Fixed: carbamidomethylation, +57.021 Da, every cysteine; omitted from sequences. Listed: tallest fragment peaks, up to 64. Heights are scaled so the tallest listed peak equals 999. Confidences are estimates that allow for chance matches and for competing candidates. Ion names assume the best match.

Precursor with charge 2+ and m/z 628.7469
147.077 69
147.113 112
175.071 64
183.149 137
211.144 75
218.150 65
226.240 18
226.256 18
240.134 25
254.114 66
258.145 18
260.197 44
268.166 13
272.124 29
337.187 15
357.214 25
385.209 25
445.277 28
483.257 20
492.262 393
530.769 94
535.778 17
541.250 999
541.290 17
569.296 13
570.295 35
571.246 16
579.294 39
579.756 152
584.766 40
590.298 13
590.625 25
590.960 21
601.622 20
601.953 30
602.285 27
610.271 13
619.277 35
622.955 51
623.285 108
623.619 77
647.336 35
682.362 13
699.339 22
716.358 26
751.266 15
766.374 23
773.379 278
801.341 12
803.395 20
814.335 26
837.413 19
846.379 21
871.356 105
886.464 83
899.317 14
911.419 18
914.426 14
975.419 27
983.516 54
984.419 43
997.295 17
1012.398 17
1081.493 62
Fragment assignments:
y1	147.113
y2	260.197
b2	258.145
b7	997.295
y5-H2O	647.336
y6-H2O	814.335
b2-H2O	240.134
b7-H3PO4	899.317
b8-H3PO4	1012.398
p-H3PO4(2+)	579.756
Likeliest peptide: KES(ph)S(ph)EFELK (prob. 0.90)
PTMs: phosphorylation on S3 and phosphorylation on S4
Chemical formula: C48H79N11O24P2
Monoisotopic mass: 1255.4775 Da
Mass error: +1.4 ppm
Intensity explained: 11%
Backbone bonds with an ion: 3 of 8
Precursor neutral mass: 1255.479 Da

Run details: The origin of the sample is Arabidopsis thaliana. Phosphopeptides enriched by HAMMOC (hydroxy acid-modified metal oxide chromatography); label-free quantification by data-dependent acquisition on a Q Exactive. Conditions of this sample: strain: Col-0; genotype: wild type; material: shoot; treatment: abscisic acid (ABA); dose: 50 µM; time: 90 min; extract: phosphopeptide enrichment (HAMMOC). Digestion enzyme: trypsin. Fragmentation by HCD; spectra measured on Q Exactive.